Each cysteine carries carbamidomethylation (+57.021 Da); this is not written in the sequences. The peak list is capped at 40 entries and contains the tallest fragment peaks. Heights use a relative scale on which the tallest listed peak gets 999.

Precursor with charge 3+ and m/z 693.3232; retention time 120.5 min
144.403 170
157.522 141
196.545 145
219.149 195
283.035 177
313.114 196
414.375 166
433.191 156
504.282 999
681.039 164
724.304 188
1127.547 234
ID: DSQMYVVQPDTFYPPYK (60%); or other (40%)
Interpreted peaks:
144.403 170 ?
157.522 141 ?
196.545 145 ?
219.149 195 ?
283.035 177 ?
313.114 196 b3-H2O
414.375 166 ?
433.191 156 ?
504.282 999 y4
681.039 164 ?
724.304 188 b6
1127.547 234 y9

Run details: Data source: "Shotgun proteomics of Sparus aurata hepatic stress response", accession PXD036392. Species of origin: Sparus aurata. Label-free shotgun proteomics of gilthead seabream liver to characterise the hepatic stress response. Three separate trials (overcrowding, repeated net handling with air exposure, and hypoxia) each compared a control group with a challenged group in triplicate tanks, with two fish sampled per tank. The protease here was trypsin. Instrument: Q Exactive.